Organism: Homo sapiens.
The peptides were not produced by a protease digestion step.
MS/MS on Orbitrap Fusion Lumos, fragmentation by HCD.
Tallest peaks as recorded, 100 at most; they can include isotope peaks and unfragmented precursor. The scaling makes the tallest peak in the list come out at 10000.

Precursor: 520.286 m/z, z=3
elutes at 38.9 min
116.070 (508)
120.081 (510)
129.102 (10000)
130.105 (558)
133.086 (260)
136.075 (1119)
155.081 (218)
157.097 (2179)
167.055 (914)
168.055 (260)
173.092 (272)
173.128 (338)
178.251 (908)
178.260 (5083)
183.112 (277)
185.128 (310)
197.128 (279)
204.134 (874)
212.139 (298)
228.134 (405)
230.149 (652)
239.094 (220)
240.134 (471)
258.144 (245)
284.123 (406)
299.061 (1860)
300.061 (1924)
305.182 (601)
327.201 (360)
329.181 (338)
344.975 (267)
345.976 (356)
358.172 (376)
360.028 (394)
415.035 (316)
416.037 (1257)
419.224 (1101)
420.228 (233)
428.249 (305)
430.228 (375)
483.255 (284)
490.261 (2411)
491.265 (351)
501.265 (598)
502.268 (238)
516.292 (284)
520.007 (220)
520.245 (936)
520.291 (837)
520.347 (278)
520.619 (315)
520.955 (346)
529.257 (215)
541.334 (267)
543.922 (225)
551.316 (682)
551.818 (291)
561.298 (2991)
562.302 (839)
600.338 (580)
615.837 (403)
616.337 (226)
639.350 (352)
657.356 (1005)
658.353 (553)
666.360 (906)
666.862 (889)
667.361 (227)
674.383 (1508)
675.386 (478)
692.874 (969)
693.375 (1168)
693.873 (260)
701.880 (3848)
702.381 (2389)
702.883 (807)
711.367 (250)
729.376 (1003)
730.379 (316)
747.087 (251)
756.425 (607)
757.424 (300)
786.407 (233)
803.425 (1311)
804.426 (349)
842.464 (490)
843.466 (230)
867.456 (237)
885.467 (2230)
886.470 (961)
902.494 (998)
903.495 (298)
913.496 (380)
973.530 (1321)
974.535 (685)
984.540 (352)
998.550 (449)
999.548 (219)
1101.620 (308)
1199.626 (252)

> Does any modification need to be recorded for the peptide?
No modification to report.

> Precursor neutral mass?
1557.836 Da, calculated as (m/z − 1.00728) × 3.

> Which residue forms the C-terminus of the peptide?
Glycine (G)

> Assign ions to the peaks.
129.10 a2, 130.11 a2+i, 155.08 internal-AT-18, 157.10 b2, 173.09 internal-AT, 185.13 internal-LA, 204.13 y2, 212.14 internal-TK-18, 228.13 b3, 230.15 internal-TK, 240.13 internal-EK-18, 258.14 internal-EK, 305.18 y3, 329.18 b4, 358.17 internal-AANT, 419.22 y4, 420.23 y4+i, 428.25 internal-EKAV, 430.23 internal-ATEK, 490.26 y5, 491.27 y5+i, 551.32 y11^2, 551.82 y11^2+i, 561.30 y6, 562.30 y6+i, 615.84 y12^2, 616.34 y12^2+i, 639.35 b7-18, 657.36 b7, 666.36 y13^2, 666.86 y13^2+i, 667.36 y13^2+2i, 674.38 y7, 675.39 y7+i, 692.87 y14-18^2, 693.38 y14-18^2+i, 693.87 y14-18^2+2i, 701.88 y14^2, 702.38 y14^2+i, 702.88 y14^2+2i, 756.43 b8, 757.42 b8+i, 803.43 y8, 804.43 y8+i, 867.46 b9-18, 885.47 b9, 886.47 b9+i, 902.49 y9, 903.50 y9+i, 973.53 y10, 974.54 y10+i, 998.55 b10, 999.55 b10+i, 1101.62 y11

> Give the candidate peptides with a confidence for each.
GVATEKAVELAANTKG - high

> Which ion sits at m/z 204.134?
The m/z 204.134 peak is y2, meaning the last 2 residues (KG), charge 1+.

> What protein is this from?
Transketolase (TKT, P29401), residues 451 to 466.

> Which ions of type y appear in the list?
y2, y3, y4, y5, y6, y7, y8, y9, y10, y11, y12, y13 and y14.

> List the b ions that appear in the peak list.
b2, b3, b4, b7, b8, b9 and b10.